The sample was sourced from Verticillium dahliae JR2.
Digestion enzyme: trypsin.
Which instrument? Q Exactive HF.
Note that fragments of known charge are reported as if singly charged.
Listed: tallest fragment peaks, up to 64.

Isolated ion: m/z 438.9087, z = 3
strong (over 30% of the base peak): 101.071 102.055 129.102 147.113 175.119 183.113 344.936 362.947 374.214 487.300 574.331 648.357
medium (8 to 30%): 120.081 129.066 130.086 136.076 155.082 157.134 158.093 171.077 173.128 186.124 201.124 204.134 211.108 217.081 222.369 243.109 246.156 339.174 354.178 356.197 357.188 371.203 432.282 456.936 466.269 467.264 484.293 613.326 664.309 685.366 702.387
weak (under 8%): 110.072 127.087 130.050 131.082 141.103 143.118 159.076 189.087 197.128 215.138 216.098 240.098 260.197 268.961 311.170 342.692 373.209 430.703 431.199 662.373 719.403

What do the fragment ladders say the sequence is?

Given a precursor m/z of 438.9087 and a charge of 3+, the neutral mass equals 1313.704 Da.

Here is the y series, read from the C-terminus and starting from water plus a proton (19.018):
y1 175.119: +156.101 = R
y2 246.156: +71.037 = A
y3 374.214: +128.058 = Q
y4 487.300: +113.086 = L/I
y5 574.331: +87.031 = S
y6 702.387: +128.056 = Q
Subtracting the last y ion from MH+: 612.32 = a stretch that the mass alone does not identify

With a proton (1.007) as the starting point, the b ladder from the N-terminus reads:
b(n) 371.203: +370.196 = a stretch that the mass alone does not identify
b(n) 484.293: +113.090 = L/I
b(n) 613.326: +129.033 = E

That gives <gap 370.196>LEQSLQAR; these steps do not settle the rest. Any L could be I.

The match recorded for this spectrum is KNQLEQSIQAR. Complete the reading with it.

KNQ weighs 370.196, for the gap of 370.196.
Peptide mass: 1313.705 Da (calculated).

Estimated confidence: 0.99
Interpreted peaks: 175.119 (y1+), 246.156 (y2+), 374.214 (y3+), 487.300 (y4+), 574.331 (y5+), 702.387 (y6+), 371.203 (b3+), 484.293 (b4+), 613.326 (b5+), 158.093 (y1-NH3+), 357.188 (y3-NH3+), 685.366 (y6-NH3+), 342.692 (y6-H2O++), 354.178 (b3-NH3+), 466.269 (b4-H2O+), 467.264 (b4-NH3+), 101.071 (Imm-Q), 102.055 (Imm-E)